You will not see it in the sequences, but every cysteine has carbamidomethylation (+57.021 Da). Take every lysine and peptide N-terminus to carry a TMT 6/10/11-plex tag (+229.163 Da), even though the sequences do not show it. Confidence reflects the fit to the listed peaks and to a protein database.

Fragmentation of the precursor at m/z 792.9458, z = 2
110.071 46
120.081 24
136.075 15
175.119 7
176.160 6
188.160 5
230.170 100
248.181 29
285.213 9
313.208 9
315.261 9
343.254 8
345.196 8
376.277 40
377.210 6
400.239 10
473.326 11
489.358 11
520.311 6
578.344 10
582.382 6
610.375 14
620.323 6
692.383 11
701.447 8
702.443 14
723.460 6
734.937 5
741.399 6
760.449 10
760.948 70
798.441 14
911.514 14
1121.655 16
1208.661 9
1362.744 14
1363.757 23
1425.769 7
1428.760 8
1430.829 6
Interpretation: M[Oxidation]SPILGYW[Oxidation]K 90%
Modifications: oxidation on M1 and oxidation on W8; Formula: C69[13C]8H119N13[15N]2O18S; Error: -1.1 ppm; Intensity explained: 50%; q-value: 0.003; Protein match: Glutathione S-transferase class-mu 26 kDa isozyme (P08515); Residues: 1-9; Protein's organism: Schistosoma japonicum; Order not fixed by the main ion series: P3-I4
Ions assigned:
  136.075 immonium Y
  230.170 whole tag
  376.277 y1
  377.210 b1
  400.239 b2-CH4SO
  578.344 y2
  610.375 b4-CH4SO
  723.460 b5-CH4SO
  741.399 y3
  760.948 parent-CH4SO 2+
  798.441 y4
  911.514 y5
  1121.655 y7

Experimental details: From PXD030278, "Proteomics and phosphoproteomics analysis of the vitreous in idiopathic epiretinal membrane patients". Species sampled: Homo sapiens. The sample: material: vitreous humor. Digestion of the proteins employed trypsin. Spectra were recorded on Orbitrap Exploris 480 using HCD fragmentation.